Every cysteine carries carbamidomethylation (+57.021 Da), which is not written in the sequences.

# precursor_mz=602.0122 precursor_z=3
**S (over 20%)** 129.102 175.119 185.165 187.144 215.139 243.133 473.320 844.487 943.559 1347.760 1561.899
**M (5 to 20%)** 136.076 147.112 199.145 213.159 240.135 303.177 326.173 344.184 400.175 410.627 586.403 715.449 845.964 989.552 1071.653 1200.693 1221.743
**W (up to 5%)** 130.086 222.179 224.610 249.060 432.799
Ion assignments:
175.119	y1 +R
473.320	y4 +GKL
586.403	y5 +I
715.449	y6 +E
844.487	y7 +E
943.559	y8 +V
1071.653	y9 +K
1200.693	y10 +E
1347.760	y11 +F
1561.899	y13 +TL
845.964	y14(2+) +E
243.133	b2 +IE
344.184	b3 +T
326.173	b3-H2O
215.139	a2
Possible identities:
  IETLFEKVEEIGKLR (confident, 99%)
Mods: none | Molecular formula: C82H138N20O25 | Monoisotopic mass: 1803.0142 Da | Share of listed intensity explained: 65% | Bonds covered: 12 of 14 | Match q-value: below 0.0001 | Organism: Nitrososphaera viennensis | Neutral mass: 1803.015 Da

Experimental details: Sample organism: Nitrososphaera viennensis EN76. Recorded for this sample: strain: EN76; material: cells; treatment: copper limitation (TETA chelator); time: 13 days; extract: TRIzol protein extract. Digestion of the proteins employed trypsin. Note that the instrument was Q Exactive Plus. Fragments with a clear isotope pattern were recalculated as singly charged ions.